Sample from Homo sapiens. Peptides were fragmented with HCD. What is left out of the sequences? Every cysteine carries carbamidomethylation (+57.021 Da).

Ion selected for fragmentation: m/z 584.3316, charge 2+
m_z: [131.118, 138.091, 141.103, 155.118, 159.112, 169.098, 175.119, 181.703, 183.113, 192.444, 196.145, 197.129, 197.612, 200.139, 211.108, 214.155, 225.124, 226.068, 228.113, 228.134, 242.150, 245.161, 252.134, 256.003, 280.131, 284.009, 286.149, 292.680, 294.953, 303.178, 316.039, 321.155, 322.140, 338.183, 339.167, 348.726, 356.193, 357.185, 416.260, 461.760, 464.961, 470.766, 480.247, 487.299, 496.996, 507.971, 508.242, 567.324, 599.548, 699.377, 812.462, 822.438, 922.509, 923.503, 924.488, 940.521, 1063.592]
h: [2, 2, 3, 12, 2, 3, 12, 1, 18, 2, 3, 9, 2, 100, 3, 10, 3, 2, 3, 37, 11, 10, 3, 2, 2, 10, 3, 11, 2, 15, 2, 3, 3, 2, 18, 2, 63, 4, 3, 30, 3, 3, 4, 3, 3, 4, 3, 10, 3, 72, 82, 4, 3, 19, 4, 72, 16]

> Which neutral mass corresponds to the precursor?
1166.649 Da, calculated as (m/z − 1.00728) × 2.

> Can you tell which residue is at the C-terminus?
Arginine, written R.

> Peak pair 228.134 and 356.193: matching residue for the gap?
Spacing 128.059 -> glutamine (Q), residue mass 128.059.

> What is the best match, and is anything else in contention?
NLQIDPAIQR - 0.99

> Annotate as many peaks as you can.
| m/z | ion |
|---|---|
| 141.103 | internal-PA-CO |
| 169.098 | internal-PA |
| 175.119 | y1 |
| 200.139 | a2 |
| 211.108 | b2-NH3 |
| 214.155 | internal-LQ-CO |
| 228.134 | b2 |
| 242.150 | internal-LQ |
| 286.149 | y2-NH3 |
| 292.680 | y5++ |
| 303.178 | y2 |
| 338.183 | b3-H2O |
| 339.167 | b3-NH3 |
| 356.193 | b3 |
| 416.260 | y3 |
| 461.760 | y8-H2O++ |
| 470.766 | y8++ |
| 487.299 | y4 |
| 567.324 | y5-NH3 |
| 699.377 | y6 |
| 812.462 | y7 |
| 922.509 | y8-H2O |
| 923.503 | y8-NH3 |
| 940.521 | y8 |

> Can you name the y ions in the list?
y1, y2, y3, y4, y5, y6, y7 and y8.

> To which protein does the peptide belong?
Keratin, type II cytoskeletal 6B (KRT6B, P04259), residues 149 to 158 (shared; other genes: 1).

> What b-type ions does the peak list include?
b2 and b3.